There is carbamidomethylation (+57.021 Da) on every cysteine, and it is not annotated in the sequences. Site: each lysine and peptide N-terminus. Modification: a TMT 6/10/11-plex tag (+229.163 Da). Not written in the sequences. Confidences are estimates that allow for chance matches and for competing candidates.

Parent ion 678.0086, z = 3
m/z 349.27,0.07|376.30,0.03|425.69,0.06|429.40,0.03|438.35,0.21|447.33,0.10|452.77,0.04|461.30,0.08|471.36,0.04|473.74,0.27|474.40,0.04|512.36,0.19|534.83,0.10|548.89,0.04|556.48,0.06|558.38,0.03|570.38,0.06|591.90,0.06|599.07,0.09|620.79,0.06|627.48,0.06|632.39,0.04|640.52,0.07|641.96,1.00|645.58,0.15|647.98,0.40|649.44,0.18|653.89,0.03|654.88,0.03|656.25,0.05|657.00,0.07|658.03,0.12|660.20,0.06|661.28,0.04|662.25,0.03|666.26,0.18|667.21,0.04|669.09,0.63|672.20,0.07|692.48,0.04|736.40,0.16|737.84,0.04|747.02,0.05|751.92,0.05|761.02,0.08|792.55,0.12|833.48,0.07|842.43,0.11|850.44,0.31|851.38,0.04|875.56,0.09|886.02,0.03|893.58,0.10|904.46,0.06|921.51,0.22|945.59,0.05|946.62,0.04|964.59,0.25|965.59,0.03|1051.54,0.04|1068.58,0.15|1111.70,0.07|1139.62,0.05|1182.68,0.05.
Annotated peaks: 349.27 = y3, 447.33 = b6++, 461.30 = y8++, 471.36 = b2, 512.36 = y4, 534.83 = y9++, 556.48 = b8++, 558.38 = b3, 570.38 = y10++, 591.90 = b9++, 620.79 = y11++, 627.48 = b4-H2O, 632.39 = y5-NH3, 645.58 = b4, 649.44 = y5, 692.48 = b11++, 736.40 = y6, 737.84 = y13++, 761.02 = b12++, 792.55 = b5, 842.43 = b13++, 850.44 = y7, 851.38 = y7 iso1, 875.56 = b6-H2O, 886.02 = b14++, 893.58 = b6, 904.46 = y8-NH3, 921.51 = y8, 964.59 = b7, 965.59 = b7 iso1, 1051.54 = y9-NH3, 1068.58 = y9, 1111.70 = b8, 1139.62 = y10, 1182.68 = b9
Candidates:
- LQSSFTAFANSHYSSR: secure, 99%
Chemical formula: C87[13C]4H135N24[15N]O28
Mass error: +1.3 ppm
Share of listed intensity explained: 46%
Backbone bonds with an ion: 13 of 15
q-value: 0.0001

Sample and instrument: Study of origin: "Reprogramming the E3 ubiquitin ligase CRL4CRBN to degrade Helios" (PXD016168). Sample species: Homo sapiens. The sample: run type: fraction series; strain: Jurkat; material: cells; health: T-cell acute lymphoblastic leukemia cell line; time: 4 hours; tmt channels: vehicle (DMSO) x3, ALV1 1 µM, ALV2 1 µM; fraction: 19. For digestion, trypsin was used. Instrument and fragmentation method: Orbitrap Fusion Lumos, CID. Fragment m/z values are accurate only to about 0.5.